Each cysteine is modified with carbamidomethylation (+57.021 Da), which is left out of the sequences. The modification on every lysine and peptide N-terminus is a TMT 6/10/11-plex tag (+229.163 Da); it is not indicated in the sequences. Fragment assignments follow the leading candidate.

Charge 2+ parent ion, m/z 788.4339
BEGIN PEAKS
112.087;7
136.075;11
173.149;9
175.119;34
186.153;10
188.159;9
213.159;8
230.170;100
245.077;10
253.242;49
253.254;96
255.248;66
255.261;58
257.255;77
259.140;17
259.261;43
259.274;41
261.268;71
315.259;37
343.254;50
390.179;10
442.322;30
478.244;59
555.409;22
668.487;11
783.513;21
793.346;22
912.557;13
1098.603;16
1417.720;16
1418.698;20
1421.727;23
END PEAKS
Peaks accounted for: 175.119 y1 +R | 478.244 y4 +AMT | 793.346 y7 +EAD | 343.254 b1 +I | 442.322 b2 +V | 555.409 b3 +I | 668.487 b4 +L | 783.513 b5 +D | 912.557 b6 +E | 259.140 y2-NH3 | 390.179 y3-NH3 | 315.259 a1 | 112.087 imm. R-NH3 | 230.170 cleaved tag
First choice: IVILDEADAMTR
Match confidence: 99%
Other contenders: none
Modified residues: only the fixed ones
Molecular formula: C65[13C]4H119N16[15N]O22S
Theoretical neutral mass: 1574.8541 Da
Bond coverage: 8 of 11
Order not fixed by the main ion series: A7-D8, A9-T11

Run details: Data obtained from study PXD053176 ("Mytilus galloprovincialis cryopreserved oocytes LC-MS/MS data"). The sample was prepared from Mytilus galloprovincialis. Sample details: material: oocytes; multiplexed conditions: seawater control, DMSO 1.5 M, ethylene glycol 1.5 M, each cryoprotectant with flash freezing or monitored slow freezing; fraction: 3. The sample was digested using trypsin. The data come from LTQ Orbitrap Elite.